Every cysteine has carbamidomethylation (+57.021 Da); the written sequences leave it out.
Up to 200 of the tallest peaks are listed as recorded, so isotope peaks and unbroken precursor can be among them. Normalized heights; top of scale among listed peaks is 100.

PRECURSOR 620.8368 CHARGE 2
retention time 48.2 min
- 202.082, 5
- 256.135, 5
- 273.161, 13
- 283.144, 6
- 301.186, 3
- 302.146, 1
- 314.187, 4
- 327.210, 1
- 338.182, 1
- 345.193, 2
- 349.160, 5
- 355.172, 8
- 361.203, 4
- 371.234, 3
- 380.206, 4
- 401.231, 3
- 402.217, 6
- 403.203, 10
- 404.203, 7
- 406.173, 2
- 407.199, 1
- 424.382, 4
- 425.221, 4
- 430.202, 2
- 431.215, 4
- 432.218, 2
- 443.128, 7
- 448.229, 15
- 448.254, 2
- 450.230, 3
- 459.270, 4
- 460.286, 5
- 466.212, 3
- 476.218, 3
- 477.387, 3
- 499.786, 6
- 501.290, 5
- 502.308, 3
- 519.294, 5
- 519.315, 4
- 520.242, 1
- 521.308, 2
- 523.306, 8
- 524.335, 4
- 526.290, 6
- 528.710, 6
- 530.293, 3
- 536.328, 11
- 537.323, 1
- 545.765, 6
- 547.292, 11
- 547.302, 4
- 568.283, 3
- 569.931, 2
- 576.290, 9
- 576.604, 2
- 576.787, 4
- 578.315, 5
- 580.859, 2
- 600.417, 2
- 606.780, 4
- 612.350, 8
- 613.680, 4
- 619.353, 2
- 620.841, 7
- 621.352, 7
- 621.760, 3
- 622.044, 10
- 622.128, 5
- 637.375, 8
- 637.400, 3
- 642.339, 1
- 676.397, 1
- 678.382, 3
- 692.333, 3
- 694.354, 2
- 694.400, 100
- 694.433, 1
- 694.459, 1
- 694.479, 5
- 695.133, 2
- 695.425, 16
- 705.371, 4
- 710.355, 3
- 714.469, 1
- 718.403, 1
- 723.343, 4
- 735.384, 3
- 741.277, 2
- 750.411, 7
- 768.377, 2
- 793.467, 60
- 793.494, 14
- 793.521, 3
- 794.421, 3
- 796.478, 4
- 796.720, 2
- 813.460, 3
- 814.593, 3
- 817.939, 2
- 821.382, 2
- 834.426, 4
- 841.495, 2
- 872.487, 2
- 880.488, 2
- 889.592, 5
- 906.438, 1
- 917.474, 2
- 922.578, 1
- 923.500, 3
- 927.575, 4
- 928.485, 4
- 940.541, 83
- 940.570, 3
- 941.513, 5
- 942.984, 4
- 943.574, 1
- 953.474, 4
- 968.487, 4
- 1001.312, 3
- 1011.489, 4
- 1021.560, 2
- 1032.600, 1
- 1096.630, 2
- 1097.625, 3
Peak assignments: 694.400 = y6, 940.541 = y8, 793.467 = y7, 448.229 = b5, 536.328 = y4, 547.292 = b6, 637.375 = y5, 283.144 = b4-H2O, 519.294 = y4-NH3, 202.082 = b3, 705.371 = b8, 953.474 = b10, 923.500 = y8-NH3, 1096.630 = y10, 430.202 = b5-H2O, 407.199 = internal GTTF, 676.397 = y6-H2O
Rank 1: SGGVFVGTTFLR
Confidence: very strong
Precursor error: -1.7 ppm
Share of listed intensity explained: 43%
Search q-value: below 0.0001
Measured neutral mass: 1239.659 Da
Stretches of unproven order: S1-G2, T9-F10, L11-R12

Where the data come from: Source species: Arabidopsis thaliana. Proteins were digested with trypsin. Instrument: timsTOF Pro (fragmentation by CID).